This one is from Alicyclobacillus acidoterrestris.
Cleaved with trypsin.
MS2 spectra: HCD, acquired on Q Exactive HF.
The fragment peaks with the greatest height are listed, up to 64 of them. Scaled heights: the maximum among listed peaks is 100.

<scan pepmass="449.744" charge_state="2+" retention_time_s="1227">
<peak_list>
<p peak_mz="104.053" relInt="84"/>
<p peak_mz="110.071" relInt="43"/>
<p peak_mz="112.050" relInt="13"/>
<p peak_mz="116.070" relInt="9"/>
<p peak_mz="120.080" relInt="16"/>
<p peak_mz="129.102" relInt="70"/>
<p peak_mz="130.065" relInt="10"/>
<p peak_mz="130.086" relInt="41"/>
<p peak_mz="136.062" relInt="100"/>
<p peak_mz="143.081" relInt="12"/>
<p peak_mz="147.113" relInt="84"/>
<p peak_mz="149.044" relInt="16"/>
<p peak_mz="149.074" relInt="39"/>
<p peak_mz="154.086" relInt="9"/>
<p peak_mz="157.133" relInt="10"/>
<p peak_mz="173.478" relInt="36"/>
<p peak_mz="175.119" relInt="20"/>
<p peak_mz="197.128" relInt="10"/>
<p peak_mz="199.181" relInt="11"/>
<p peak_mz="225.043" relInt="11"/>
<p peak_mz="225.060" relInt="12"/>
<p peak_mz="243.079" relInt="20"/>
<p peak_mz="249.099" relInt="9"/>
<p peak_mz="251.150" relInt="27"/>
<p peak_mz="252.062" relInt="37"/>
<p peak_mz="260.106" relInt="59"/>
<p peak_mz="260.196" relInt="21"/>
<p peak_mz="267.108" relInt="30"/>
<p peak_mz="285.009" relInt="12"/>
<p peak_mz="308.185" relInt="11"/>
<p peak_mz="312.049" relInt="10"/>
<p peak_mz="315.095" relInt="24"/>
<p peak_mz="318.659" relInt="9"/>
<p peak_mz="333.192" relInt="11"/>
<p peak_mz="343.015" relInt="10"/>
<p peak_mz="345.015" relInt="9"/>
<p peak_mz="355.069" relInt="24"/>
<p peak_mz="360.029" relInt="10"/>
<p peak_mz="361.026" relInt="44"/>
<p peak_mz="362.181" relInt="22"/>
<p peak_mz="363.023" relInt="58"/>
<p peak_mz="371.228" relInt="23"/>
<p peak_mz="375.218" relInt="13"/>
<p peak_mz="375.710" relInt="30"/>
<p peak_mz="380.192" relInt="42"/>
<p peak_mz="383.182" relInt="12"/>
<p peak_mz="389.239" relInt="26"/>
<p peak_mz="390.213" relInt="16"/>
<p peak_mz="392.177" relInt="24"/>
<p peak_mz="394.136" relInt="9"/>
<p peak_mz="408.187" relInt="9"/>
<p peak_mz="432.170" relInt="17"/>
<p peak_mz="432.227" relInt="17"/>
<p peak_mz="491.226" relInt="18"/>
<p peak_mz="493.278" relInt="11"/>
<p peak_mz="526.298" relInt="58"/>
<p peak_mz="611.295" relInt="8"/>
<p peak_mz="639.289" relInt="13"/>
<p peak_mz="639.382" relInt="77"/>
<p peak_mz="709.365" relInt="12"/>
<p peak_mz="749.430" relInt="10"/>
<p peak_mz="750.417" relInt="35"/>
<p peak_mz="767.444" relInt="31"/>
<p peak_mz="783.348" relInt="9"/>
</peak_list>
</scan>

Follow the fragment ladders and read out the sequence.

Precursor m/z = 449.744, charge = 2+, neutral mass = 897.473 Da.

y series read C-terminus first; origin at water plus a proton (19.018):
y1 147.113: +128.095 = K
y2 260.196: +113.083 = L/I
y3 389.239: +129.043 = E
y4 526.298: +137.059 = H
y5 639.382: +113.084 = L/I
y6 767.444: +128.062 = Q
Subtract the last y ion from the whole peptide (MH+): 131.04 = M

b-ion ladder, read starting at the N-terminus, from a single proton (1.007):
b2 260.106: +259.099 = a gap that could be C + R, or M + Q
b? 639.289: +379.183 = a gap (residues unknown)
From the final b ion to the full peptide (MH+, water subtracted): 241.18 = a gap that could be K + L/I

The matching peptide is MQLHELK; 897.474 Da is its calculated mass. These steps cannot tell L from I.

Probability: 0.99
Assigned peaks:
y1	147.113
y2	260.196
y3	389.239
y4	526.298
y5	639.382
y6	767.444
b2	260.106
b5	639.289
y1-H2O	129.102
y1-NH3	130.086
y3-H2O	371.228
y6-H2O	749.430
y6-NH3	750.417
y6-H2O^2	375.218
y6-NH3^2	375.710
b2-NH3	243.079
a5	611.295
internal-HE-H2O	249.099
internal-LH	251.150
internal-HE	267.108
internal-LHE-H2O	362.181
internal-LHE	380.192
internal-LHEL	493.278
M immonium	104.053
H immonium	110.071